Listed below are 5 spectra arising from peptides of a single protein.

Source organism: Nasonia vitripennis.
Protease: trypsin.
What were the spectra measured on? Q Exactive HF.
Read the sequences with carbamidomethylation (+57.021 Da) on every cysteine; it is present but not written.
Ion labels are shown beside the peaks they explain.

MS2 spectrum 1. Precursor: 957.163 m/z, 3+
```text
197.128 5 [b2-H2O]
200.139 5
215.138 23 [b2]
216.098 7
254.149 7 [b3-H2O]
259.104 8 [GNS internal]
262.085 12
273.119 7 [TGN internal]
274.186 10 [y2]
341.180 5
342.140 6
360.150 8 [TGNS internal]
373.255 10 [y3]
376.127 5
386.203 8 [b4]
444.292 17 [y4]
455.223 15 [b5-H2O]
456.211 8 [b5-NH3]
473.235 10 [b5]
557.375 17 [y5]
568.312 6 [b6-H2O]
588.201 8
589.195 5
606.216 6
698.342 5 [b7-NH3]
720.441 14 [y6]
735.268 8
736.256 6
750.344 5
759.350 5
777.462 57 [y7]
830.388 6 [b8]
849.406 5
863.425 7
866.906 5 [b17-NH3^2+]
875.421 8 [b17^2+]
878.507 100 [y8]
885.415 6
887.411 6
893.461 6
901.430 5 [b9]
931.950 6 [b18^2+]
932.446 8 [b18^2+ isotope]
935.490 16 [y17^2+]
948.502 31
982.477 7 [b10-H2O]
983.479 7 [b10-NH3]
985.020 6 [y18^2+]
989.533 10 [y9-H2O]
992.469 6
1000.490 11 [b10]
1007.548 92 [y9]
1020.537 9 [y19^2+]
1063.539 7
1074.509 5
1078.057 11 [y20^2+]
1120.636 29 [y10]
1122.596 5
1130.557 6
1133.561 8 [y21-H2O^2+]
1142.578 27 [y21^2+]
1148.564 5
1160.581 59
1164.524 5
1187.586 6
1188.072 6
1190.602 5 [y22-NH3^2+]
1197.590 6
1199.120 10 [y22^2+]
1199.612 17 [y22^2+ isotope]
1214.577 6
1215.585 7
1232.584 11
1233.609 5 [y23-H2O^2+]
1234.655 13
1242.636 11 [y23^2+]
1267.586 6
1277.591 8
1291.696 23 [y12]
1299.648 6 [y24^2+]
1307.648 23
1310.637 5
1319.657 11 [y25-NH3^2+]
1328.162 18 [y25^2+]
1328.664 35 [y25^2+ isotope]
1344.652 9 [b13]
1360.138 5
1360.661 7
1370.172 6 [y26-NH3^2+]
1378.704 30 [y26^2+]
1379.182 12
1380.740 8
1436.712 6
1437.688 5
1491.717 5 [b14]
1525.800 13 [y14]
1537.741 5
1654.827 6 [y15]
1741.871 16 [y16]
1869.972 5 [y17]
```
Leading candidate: ITGNSIEDAVKSEFSGNLETGYLAVVR
How sure: 0.90

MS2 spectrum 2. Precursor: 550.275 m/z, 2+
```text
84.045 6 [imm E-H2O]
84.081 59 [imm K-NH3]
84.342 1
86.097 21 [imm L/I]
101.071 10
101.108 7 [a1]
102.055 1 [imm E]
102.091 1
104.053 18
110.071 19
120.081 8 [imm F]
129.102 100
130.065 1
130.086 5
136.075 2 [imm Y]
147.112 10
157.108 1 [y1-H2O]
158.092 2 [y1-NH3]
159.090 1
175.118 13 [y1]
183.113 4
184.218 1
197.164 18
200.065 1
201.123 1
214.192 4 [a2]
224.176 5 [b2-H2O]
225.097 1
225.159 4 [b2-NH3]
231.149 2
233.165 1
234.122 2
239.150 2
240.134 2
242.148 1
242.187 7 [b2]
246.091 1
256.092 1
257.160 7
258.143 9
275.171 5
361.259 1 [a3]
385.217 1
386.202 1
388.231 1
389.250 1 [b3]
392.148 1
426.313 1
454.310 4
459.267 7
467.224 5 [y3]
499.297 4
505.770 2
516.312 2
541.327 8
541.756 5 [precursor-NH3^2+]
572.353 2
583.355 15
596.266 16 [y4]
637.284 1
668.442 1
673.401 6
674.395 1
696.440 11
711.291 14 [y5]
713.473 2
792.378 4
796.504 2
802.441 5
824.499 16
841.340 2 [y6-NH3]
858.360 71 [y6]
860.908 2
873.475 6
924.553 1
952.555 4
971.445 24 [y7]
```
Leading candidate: KIFDEYER
How sure: 0.99

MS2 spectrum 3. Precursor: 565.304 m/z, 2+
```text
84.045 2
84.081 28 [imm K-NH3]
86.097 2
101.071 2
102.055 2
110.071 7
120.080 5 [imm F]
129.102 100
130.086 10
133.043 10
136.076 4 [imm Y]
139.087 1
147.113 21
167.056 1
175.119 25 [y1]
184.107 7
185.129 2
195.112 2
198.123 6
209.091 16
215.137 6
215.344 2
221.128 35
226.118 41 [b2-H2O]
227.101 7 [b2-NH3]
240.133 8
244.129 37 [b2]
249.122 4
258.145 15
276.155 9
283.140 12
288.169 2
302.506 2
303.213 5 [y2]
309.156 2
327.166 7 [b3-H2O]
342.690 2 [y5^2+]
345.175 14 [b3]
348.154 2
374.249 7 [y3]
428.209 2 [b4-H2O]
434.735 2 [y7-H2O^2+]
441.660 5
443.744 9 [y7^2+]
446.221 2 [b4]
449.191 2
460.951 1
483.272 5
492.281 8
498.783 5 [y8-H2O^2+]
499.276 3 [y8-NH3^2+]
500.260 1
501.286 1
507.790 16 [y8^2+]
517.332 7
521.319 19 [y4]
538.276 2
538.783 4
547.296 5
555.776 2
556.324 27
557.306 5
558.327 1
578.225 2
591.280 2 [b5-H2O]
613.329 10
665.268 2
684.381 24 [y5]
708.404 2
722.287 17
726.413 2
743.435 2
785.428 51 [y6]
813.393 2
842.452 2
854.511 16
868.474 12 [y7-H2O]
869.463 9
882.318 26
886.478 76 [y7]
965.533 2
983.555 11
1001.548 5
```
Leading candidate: DKTTYFAKR
How sure: 0.99
Looks chimeric with: EIVRDIKEK (2+), giving y1 at 147.113; y2 at 276.155; y4 at 517.332; b5 at 613.329; b6 at 726.413; b7 at 854.511; b8 at 983.555

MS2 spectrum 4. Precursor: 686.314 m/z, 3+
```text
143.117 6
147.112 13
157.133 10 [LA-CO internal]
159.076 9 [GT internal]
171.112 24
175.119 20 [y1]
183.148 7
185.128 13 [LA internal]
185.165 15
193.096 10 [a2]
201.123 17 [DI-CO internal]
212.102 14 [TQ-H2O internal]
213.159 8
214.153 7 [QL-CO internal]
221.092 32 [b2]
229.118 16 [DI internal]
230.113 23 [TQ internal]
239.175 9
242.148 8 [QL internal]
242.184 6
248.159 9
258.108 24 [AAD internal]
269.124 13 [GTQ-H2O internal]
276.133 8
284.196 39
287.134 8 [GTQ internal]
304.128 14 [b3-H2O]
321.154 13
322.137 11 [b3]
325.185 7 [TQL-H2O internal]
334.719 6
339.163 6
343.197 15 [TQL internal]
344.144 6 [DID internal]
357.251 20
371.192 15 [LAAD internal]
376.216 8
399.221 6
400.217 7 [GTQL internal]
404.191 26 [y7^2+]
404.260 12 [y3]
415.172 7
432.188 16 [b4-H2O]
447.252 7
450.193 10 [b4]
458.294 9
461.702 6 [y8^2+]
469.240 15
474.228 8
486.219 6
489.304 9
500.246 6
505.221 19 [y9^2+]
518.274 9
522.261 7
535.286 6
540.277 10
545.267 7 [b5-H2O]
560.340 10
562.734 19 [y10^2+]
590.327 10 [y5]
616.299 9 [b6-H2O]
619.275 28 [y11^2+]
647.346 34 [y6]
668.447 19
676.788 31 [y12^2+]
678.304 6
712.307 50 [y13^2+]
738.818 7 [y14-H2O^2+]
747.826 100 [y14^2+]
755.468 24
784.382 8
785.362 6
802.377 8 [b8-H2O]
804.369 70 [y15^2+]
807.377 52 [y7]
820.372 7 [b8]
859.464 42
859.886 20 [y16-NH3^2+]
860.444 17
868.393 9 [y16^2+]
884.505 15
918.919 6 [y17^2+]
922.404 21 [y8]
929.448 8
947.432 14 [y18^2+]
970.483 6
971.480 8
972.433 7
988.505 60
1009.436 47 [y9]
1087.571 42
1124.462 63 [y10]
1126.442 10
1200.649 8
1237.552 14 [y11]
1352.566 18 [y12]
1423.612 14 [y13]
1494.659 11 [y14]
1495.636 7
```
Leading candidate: YGTQLAADIDSDCGGETKR
How sure: 0.99
Looks chimeric with: VAIVEGNQALQTK (2+), giving y1 at 147.112; b2 at 171.112; y2 at 248.159; b3 at 284.196; y3 at 376.216; y4 at 489.304; y5 at 560.340; y8 at 859.464; y9 at 988.505; y10 at 1087.571; y11 at 1200.649

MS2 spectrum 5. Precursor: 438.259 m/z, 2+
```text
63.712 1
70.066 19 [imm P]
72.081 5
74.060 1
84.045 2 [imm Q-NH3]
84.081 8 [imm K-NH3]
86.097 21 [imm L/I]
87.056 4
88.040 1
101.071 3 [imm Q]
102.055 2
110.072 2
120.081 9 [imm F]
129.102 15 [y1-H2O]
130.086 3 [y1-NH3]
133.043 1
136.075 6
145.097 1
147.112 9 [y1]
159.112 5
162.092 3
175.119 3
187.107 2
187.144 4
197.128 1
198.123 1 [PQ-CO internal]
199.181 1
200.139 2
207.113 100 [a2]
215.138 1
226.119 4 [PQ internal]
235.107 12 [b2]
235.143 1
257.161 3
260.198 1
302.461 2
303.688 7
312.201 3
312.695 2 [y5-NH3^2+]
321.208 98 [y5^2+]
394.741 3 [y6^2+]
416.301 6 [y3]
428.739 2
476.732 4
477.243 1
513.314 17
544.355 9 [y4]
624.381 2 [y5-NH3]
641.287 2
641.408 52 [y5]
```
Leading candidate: SFPQLRK
How sure: 0.99

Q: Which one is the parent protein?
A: Annexin (100113566, A0A7M7ITC4).

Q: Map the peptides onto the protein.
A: SFPQLRK (209-215), KIFDEYER (215-222), ITGNSIEDAVKSEFSGNLETGYLAVVR (223-249), DKTTYFAKR (253-261), YGTQLAADIDSDCGGETKR (299-317).

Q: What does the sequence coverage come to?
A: 69 of 324 residues (21%).